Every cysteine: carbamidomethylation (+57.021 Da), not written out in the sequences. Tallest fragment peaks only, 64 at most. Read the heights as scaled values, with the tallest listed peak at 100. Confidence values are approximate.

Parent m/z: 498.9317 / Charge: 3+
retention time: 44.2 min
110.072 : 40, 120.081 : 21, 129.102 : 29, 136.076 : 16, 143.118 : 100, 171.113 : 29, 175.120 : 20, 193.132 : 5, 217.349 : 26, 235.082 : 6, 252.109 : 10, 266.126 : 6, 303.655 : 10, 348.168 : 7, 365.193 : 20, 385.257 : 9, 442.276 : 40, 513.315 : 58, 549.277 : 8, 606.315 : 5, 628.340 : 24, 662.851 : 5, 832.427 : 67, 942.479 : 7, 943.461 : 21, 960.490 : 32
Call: AVLNHQGFDAGPLR
Est. probability: 99%
Also possible: none
Molecular formula: C66H103N21O19 | Intensity explained: 84% | Bonds covered: 9 of 13 | From protein: 4-hydroxy-tetrahydrodipicolinate synthase (dapA, Q8DUE5) | Residues: 260-273 | Organism: Streptococcus mutans | Observed mass: 1493.773 Da | Order not shown by the fragments: A1-V2, L3-N4, G7-F8, P12-L13
Assignments: 143.118 -> a(2) | 832.427 -> y(8) | 513.315 -> y(5) | 442.276 -> y(4) | 110.072 -> imm H | 960.490 -> y(9) | 171.113 -> b(2) | 628.340 -> y(6) | 943.461 -> y(9)-NH3 | 120.081 -> imm F | 365.193 -> int LNH | 175.120 -> y(1) | 252.109 -> int NH | 385.257 -> y(3) | 549.277 -> y(10)++ | 942.479 -> y(9)-H2O | 266.126 -> int HQ | 662.851 -> y(12)++ | 193.132 -> y(3)++

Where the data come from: organism=Streptococcus mutans serotype C. Conditions of this sample: material: cytoplasmic membrane; medium: Terleckyj defined medium; genotype: wild type. Enzyme used for proteolysis: trypsin. Mass spectrometer: Q Exactive HF.